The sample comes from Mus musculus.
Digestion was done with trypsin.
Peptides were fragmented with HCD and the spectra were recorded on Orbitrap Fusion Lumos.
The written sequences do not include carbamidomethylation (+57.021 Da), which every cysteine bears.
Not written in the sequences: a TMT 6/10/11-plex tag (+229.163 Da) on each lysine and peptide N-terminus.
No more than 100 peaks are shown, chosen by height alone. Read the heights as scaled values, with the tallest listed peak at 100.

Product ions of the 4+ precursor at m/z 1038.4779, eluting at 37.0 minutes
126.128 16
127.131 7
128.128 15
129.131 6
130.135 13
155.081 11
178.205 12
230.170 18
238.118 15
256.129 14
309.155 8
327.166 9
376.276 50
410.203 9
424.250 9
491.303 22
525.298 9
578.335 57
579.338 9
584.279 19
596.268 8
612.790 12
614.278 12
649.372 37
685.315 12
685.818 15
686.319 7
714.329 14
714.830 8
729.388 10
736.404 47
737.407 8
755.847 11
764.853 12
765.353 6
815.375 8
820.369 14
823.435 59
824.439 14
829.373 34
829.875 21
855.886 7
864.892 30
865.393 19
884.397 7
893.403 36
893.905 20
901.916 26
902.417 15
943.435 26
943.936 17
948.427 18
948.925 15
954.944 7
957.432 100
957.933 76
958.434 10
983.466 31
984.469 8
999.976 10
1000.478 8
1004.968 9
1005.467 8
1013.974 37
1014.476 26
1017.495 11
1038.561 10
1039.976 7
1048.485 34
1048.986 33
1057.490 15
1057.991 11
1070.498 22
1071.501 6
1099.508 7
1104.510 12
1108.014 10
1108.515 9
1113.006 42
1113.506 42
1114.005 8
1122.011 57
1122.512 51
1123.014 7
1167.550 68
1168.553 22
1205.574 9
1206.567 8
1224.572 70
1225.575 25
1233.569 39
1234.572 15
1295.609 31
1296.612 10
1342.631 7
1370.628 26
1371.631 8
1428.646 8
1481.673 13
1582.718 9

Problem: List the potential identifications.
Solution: {"GHTGFSSNSEHGTEAGQISEPGTATGEAGPSCSSASDK": "99%"}

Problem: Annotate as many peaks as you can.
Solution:
957.432,b17++
957.933,b17++ iso1
1224.572,y10
1167.550,y9
823.435,y6
578.335,y3
1122.011,b20++
1122.512,b20++ iso1
376.276,y1
736.404,y5
1113.506,b20-H2O++ iso1
1113.006,b20-H2O++
1233.569,b10
1013.974,b18++
649.372,y4
893.403,b16++
1048.485,b19-H2O++
829.373,b14++
1048.986,b19-H2O++ iso1
983.466,y7
1295.609,y11
864.892,b15++
1014.476,b18++ iso1
1370.628,b11
1225.575,y10 iso1
1070.498,y8
491.303,y2
1168.553,y9 iso1
829.875,b14++ iso1
893.905,b16++ iso1
865.393,b15++ iso1
584.279,y9++
948.427,b17-H2O++
230.170,tag ion
126.128,reporter ion
128.128,reporter ion
238.118,int PGT-H2O
1057.490,b19++
685.818,b11++
948.925,b17-H2O++ iso1
1234.572,b10 iso1
714.329,b12++
820.369,b14-H2O++
824.439,y6 iso1
256.129,int PGT
1481.673,y13
130.135,reporter ion
764.853,b13++
612.790,y10++
1057.991,b19++ iso1
155.081,int PG
1017.495,b8
755.847,b13-H2O++
958.434,b17++ iso2
1296.612,y11 iso1
729.388,b5
424.250,b2
525.298,b3
1582.718,y14
579.338,y3 iso1
327.166,int PGTA
1004.968,b18-H2O++
1205.574,a10
737.407,y5 iso1
1005.467,b18-H2O++ iso1
1428.646,b27++
1371.631,b11 iso1
714.830,b12++ iso1
984.469,y7 iso1
1114.005,b20-H2O++ iso2
127.131,reporter ion
686.319,b11++ iso1
884.397,b16-H2O++
954.944,y18++
1342.631,a11
855.886,b15-H2O++
1123.014,b20++ iso2
1071.501,y8 iso1
765.353,b13++ iso1
129.131,reporter ion

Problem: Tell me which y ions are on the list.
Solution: y1, y2, y3, y4, y5, y6, y7, y8, y9, y10, y11, y13, y14 and y18.